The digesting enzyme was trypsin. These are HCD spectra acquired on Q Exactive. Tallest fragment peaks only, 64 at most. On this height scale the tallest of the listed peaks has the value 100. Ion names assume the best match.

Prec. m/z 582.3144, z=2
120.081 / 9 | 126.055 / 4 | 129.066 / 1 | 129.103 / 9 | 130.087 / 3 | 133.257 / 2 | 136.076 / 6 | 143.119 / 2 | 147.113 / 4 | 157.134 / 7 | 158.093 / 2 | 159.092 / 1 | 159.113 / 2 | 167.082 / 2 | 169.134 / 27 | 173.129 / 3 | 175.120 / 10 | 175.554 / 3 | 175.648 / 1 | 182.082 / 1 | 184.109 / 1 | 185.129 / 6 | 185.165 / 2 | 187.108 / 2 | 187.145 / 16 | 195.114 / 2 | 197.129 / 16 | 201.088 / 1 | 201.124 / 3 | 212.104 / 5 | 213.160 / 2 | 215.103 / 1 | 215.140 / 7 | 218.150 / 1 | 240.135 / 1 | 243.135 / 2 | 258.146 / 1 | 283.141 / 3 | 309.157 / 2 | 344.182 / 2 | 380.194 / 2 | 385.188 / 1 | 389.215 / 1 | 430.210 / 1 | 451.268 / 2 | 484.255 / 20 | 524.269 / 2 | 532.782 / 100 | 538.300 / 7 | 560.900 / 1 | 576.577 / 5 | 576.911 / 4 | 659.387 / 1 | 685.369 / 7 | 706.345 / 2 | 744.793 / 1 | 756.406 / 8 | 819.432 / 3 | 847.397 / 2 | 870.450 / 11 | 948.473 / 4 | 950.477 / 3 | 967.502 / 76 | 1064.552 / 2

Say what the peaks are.
175.120 → y1
451.268 → y3
538.300 → y4
685.369 → y5
756.406 → y6
870.450 → y7
967.502 → y8
484.255 → y8^2
1064.552 → y9
532.782 → y9^2
197.129 → b2
158.093 → y1-NH3
950.477 → y8-NH3
524.269 → y9-NH3^2
169.134 → a2
184.109 → internal PN-CO
195.114 → internal PP
212.104 → internal PN
283.141 → internal PNA
309.157 → internal PPN
380.194 → internal PPNA
430.210 → internal PNAF
120.081 → immonium F
136.076 → immonium Y

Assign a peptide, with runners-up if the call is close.
- VPPNAFSYLR	0.99

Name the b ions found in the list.
b2.

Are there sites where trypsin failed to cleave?
None present.

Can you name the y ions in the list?
y1, y3, y4, y5, y6, y7, y8 and y9.

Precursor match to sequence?
The calculated m/z equals 582.3140; accordingly, the error equals +0.6 ppm.